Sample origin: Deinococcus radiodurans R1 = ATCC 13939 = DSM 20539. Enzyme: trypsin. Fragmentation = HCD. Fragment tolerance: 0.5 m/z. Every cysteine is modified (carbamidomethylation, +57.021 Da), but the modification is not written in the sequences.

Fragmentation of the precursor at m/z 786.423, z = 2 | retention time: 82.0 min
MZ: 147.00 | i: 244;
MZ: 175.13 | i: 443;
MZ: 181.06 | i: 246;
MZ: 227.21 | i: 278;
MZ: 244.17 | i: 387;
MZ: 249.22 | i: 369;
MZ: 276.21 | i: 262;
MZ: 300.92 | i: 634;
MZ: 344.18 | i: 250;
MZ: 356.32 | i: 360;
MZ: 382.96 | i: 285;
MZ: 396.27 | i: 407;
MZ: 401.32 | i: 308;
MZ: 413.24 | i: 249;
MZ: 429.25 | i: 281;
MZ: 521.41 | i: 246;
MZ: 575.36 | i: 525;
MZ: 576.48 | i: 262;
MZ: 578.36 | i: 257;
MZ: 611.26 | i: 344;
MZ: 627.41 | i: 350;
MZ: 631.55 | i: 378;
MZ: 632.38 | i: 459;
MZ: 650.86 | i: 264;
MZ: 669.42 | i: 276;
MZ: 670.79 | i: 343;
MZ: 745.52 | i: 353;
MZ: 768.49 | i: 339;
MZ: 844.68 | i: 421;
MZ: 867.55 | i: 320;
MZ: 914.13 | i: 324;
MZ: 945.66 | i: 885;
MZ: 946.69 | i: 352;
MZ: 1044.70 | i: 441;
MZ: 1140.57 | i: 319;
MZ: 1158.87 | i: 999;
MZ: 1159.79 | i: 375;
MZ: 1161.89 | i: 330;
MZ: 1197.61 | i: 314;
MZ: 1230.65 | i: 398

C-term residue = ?
It is arginine (R).

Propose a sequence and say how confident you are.
  DQGLNVTVLGTAVER 99%

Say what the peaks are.
175.13 (y1); 227.21 (b2-NH3); 244.17 (b2); 396.27 (b4-H2O); 575.36 (y5); 576.48 (y5+i); 627.41 (b6); 632.38 (y6); 745.52 (y7); 844.68 (y8); 945.66 (y9); 946.69 (y9+i); 1044.70 (y10); 1158.87 (y11); 1159.79 (y11+i)

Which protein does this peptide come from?
Uncharacterized protein (DR_1744, Q9RTL6), residues 113 to 127.